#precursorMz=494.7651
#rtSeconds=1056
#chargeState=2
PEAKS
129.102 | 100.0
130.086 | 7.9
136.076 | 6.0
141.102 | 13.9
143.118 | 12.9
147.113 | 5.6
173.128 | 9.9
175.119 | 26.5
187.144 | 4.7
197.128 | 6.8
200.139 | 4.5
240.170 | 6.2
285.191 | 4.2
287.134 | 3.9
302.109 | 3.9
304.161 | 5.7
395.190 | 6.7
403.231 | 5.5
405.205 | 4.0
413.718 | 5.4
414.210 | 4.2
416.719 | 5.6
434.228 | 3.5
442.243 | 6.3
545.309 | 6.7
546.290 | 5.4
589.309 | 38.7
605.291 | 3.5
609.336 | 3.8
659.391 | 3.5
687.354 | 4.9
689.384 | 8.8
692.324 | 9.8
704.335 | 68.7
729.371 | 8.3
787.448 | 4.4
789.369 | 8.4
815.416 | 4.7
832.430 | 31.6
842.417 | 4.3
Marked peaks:
129.102	a_1+
175.119	y_1+
285.191	b_2+
287.134	y_2-NH3+
304.161	y_2+
403.231	y_3+
416.719	y_6++
589.309	y_4+
704.335	y_5+
832.430	y_6+
Peptide: [Carbamidomethyl]-VKDWVER
Confidence: probable
Modified residues: carbamidomethylation on the N-terminus; Mass error: +1.9 ppm; Bond coverage: 6 of 6; Protein's organism: Homo sapiens; Precursor neutral mass: 987.516 Da; Order taken from the database: none

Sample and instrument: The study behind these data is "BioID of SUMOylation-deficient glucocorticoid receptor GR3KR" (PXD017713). Sample source (organism): Homo sapiens. Proteins were digested with trypsin. Acquisition: HCD on LTQ Orbitrap Elite.